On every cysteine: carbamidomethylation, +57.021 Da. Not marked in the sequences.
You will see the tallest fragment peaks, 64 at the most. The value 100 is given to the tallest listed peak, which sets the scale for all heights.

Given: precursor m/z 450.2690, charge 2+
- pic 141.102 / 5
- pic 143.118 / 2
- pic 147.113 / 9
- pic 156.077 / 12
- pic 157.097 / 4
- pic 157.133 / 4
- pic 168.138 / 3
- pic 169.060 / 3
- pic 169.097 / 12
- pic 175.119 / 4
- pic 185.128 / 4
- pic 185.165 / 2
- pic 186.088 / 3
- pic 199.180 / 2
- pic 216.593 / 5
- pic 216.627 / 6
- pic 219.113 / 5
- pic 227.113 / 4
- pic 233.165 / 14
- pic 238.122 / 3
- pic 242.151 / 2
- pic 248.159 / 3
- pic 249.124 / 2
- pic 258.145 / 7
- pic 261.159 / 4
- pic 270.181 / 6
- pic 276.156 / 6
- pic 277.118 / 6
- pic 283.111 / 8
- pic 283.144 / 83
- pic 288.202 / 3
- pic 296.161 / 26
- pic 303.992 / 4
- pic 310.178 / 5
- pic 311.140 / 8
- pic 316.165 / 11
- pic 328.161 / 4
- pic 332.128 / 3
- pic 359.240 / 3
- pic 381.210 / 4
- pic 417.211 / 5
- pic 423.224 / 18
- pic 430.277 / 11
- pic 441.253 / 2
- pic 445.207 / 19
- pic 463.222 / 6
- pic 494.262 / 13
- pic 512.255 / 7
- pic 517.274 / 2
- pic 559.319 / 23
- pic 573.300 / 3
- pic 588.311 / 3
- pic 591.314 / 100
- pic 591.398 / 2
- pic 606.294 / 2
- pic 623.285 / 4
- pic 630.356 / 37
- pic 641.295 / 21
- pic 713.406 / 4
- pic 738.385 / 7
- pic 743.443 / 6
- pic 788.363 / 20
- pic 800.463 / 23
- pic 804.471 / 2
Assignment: VGLAEAARL (very strong)
Mods: none
Calculated mass: 898.5236 Da
Mass error: -0.2 ppm
Share of listed intensity explained: 18%
Bonds covered: 7 of 8
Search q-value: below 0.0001
Ions assigned: y2 (288.20), y3 (359.24), y4 (430.28), y5 (559.32), y6 (630.36), y7 (743.44), y8 (800.46), b2 (157.10), b3 (270.18)

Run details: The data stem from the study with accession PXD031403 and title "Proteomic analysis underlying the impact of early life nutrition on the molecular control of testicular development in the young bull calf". Derived from Bos taurus. Sample conditions: material: testes parenchyma. Cleavage enzyme: trypsin. Instrument and fragmentation method: Q Exactive, HCD.